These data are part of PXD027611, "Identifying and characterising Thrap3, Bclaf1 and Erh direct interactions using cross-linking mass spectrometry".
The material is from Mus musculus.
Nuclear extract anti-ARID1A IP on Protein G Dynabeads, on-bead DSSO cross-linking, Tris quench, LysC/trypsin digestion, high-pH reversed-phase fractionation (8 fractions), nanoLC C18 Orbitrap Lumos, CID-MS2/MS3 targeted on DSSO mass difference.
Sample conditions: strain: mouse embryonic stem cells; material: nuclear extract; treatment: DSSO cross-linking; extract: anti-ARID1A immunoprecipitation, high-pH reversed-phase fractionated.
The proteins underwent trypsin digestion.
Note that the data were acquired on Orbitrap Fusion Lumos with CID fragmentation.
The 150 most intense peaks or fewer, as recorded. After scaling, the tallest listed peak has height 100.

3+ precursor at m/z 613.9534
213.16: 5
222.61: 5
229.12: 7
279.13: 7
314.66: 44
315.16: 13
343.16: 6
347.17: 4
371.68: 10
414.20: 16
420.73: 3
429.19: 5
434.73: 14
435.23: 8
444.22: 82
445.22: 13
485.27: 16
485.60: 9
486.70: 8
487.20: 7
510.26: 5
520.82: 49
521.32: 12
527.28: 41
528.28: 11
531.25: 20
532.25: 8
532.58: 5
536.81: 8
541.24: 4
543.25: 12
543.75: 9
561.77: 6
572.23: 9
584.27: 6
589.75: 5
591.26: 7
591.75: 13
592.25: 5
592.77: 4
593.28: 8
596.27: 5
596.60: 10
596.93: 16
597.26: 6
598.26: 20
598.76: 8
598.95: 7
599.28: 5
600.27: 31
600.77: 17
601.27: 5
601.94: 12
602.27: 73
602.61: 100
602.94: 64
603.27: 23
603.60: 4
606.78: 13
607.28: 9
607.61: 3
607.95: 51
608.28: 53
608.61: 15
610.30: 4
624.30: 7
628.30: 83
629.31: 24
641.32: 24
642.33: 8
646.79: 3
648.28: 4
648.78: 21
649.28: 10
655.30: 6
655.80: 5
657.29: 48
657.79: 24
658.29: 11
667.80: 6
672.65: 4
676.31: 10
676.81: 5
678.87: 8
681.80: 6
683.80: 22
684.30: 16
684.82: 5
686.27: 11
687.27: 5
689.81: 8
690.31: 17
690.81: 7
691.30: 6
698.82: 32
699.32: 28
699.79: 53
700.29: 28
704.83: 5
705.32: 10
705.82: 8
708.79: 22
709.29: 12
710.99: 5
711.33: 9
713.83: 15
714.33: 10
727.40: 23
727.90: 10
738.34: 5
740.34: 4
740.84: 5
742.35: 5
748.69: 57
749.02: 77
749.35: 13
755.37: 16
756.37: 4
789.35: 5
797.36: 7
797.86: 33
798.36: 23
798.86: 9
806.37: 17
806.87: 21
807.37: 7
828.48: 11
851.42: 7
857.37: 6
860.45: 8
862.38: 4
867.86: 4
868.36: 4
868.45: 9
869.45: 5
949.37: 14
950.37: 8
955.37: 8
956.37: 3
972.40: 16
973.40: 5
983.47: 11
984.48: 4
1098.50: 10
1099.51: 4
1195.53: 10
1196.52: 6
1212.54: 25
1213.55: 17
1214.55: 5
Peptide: VENALNNLDDNPSPGDR
P(correct): 0.99
PTMs: none
Chemical formula: C74H118N24O31
Error: -0.6 ppm
Intensity explained: 50%
Cleavages seen: 13 of 16
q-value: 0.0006
Protein match: Protein Shroom2 (Shroom2, A2ALU4)
Neutral mass: 1838.838 Da
Residues the ladder does not order: V1-E2, G15-R17
Ions assigned: 222.61 (y4^2); 229.12 (b2); 314.66 (y6^2); 315.16 (y6^2 13C); 343.16 (b3); 347.17 (y3); 371.68 (y7^2); 414.20 (b4); 429.19 (y8^2); 444.22 (y4); 445.22 (y4 13C); 486.70 (y9^2); 487.20 (y9^2 13C); 510.26 (b5-NH3); 527.28 (b5); 528.28 (b5 13C); 531.25 (y5); 543.25 (y10^2); 543.75 (y10^2 13C); 591.26 (y11-H2O^2); 591.75 (y11-NH3^2); 592.25 (y11-NH3^2 13C); 600.27 (y11^2); 600.77 (y11^2 13C); 601.27 (y11^2 13C2); 607.95 (parent-H2O^3); 608.28 (parent-H2O^3 13C); 608.61 (parent-H2O^3 13C2); 610.30 (y6-H2O); 624.30 (b6-NH3); 628.30 (y6); 629.31 (y6 13C); 641.32 (b6); 642.33 (b6 13C); 648.28 (y12-H2O^2); 648.78 (y12-NH3^2); 649.28 (y12-NH3^2 13C); 657.29 (y12^2); 657.79 (y12^2 13C); 658.29 (y12^2 13C2); 704.83 (y13-H2O^2); 705.32 (y13-NH3^2); 705.82 (y13-NH3^2 13C); 713.83 (y13^2); 714.33 (y13^2 13C); 738.34 (b7-NH3); 740.34 (y14-H2O^2); 740.84 (y14-NH3^2); 742.35 (y7); 755.37 (b7); 756.37 (b7 13C); 797.36 (y15-H2O^2); 797.86 (y15-NH3^2); 798.36 (y15-NH3^2 13C); 798.86 (y15-NH3^2 13C2); 806.37 (y15^2); 806.87 (y15^2 13C); 807.37 (y15^2 13C2); 851.42 (b8-NH3); 857.37 (y8); 862.38 (y16-NH3^2); 868.45 (b8); 869.45 (b8 13C); 955.37 (y9-NH3); 956.37 (y9-NH3 13C); 972.40 (y9); 973.40 (y9 13C); 983.47 (b9); 984.48 (b9 13C); 1098.50 (b10); 1099.51 (b10 13C); 1195.53 (b11-NH3); 1196.52 (b11-NH3 13C); 1212.54 (b11); 1213.55 (b11 13C); 1214.55 (b11 13C2)